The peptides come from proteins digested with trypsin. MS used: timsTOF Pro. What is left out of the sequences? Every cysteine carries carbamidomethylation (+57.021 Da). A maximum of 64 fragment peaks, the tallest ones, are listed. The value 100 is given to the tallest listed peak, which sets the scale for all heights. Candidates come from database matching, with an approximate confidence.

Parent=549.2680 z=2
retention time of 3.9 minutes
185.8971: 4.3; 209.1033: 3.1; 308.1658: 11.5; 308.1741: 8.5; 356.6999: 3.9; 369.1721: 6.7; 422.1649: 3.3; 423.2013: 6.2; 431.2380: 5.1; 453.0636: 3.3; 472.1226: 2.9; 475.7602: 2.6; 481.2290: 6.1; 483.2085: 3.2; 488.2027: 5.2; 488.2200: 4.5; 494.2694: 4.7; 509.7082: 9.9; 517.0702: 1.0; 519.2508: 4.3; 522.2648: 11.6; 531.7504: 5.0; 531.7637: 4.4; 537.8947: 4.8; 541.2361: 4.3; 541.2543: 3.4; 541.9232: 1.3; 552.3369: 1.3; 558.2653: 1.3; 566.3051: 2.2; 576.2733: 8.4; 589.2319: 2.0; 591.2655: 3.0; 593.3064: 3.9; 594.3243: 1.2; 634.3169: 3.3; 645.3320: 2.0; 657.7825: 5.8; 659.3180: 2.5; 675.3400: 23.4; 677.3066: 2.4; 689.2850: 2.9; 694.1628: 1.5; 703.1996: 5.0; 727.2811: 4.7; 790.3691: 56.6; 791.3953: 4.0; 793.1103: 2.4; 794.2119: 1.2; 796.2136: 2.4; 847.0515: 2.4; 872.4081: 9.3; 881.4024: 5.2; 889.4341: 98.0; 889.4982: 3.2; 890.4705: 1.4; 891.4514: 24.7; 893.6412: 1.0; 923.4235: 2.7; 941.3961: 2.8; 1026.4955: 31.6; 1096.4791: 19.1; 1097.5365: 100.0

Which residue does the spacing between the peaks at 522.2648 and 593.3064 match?
Gap: 71.0416 | Match: alanine (A) | Residue mass: 71.0371

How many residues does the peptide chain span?
10 residues long.

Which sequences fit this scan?
1. AHVDVASQDR, probability 99%

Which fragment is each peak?
1097.5365 prec | 889.4341 y8 | 790.3691 y7 | 1026.4955 y9 | 675.3400 y6 | 522.2648 b5 | 872.4081 y8-NH3 | 308.1741 b3 | 576.2733 y5 | 423.2013 b4 | 488.2027 y4-NH3 | 494.2694 a5 | 593.3064 b6 | 209.1033 b2 | 923.4235 b9 | 558.2653 y5-H2O

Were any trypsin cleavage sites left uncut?
There are none.

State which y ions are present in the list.
y5, y6, y7, y8 and y9.

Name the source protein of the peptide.
Secreted phosphoprotein 1 (GSONMT00021802001, A0A060X094, Oncorhynchus mykiss), residues 244 to 253; number of other genes with the same peptide: 2.

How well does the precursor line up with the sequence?
Calculation gives m/z 549.2703, hence an error of -4.3 ppm.